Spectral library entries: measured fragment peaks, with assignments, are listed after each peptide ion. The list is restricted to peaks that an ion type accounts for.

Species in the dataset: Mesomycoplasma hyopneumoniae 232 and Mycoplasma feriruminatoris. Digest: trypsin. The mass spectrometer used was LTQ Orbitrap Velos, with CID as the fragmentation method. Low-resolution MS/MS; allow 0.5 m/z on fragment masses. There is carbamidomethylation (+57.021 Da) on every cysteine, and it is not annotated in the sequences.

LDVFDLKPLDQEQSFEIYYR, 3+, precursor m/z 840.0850
338.20	88 "y2+"
475.31	89 "b4+"
501.20	482 "y3+"
502.24	91 "y3+ 13C"
572.21	136 "b5-H2O+"
590.27	198 "b5+"
614.31	377 "y4+"
615.38	109 "y4+ 13C"
672.99	84 "y10-H2O++"
703.37	391 "b6+"
704.48	105 "b6+ 13C"
707.34	99 "b12++"
743.34	761 "y5+"
744.45	211 "y5+ 13C"
762.40	92 "b13-H2O++"
771.64	199 "b13++"
844.69	111 "y13++"
890.47	657 "y6+"
891.51	337 "y6+ 13C"
908.69	607 "y14++"
953.20	247 "b16++"
965.21	652 "y15++"
977.50	833 "y7+"
978.50	380 "y7+ 13C"
1022.74	748 "y16++"
1041.72	107 "b9+"
1091.24	122 "b18++"
1096.33	999 "y17++"
1105.54	376 "y8+"
1106.55	121 "y8+ 13C"
1145.79	399 "y18++"
1156.71	109 "b10+"
1234.67	97 "y9+"
1284.67	86 "b11+"
1413.80	89 "b12+"
1414.87	89 "b12+ 13C"
Confidence: confident

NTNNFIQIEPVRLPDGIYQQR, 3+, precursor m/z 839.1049
427.22	25 "b4-NH3+"
444.27	27 "b4+"
573.34	26 "b5-H2O+"
574.25	68 "b5-NH3+"
591.35	85 "b5+"
594.41	24 "y4+"
623.54	95 "y10++"
687.35	56 "b6-NH3+"
704.27	45 "b6+"
721.61	805 "y12++"
764.48	198 "y6+"
765.43	51 "y6+ 13C"
770.64	34 "b13++"
777.18	115 "y13-H2O++"
786.13	745 "y13++"
842.66	77 "y14++"
897.85	242 "y15-H2O++"
906.76	855 "y15++"
928.49	84 "b8-NH3+"
945.59	41 "b8+"
963.34	999 "y16++"
976.60	149 "y8+"
977.59	40 "y8+ 13C"
1036.87	459 "y17++"
1074.63	32 "b9+"
1089.68	40 "y9+"
1093.88	284 "y18++"
1150.93	380 "y19++"
Confidence: confident

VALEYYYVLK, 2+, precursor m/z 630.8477
243.23	119 "y2-NH3+"
260.25	30 "y2+"
284.29	53 "b3+"
359.33	32 "y3+"
385.28	52 "a4+"
413.26	102 "b4+"
522.43	200 "y4+"
523.42	23 "y4+ 13C"
545.96	585 "y8++"
548.40	50 "a5+"
576.32	64 "b5+"
577.36	24 "b5+ 13C"
685.48	385 "y5+"
686.48	67 "y5+ 13C"
711.50	24 "a6+"
739.52	84 "b6+"
740.61	17 "b6+ 13C"
848.51	999 "y6+"
849.47	283 "y6+ 13C"
902.54	31 "b7+"
959.60	24 "y7-H2O+"
977.59	533 "y7+"
978.63	161 "y7+ 13C"
1001.48	35 "b8+"
1002.56	18 "b8+ 13C"
1090.66	603 "y8+"
1091.65	221 "y8+ 13C"
1114.76	40 "b9+"
1161.70	119 "y9+"
1162.76	37 "y9+ 13C"
Confidence: confident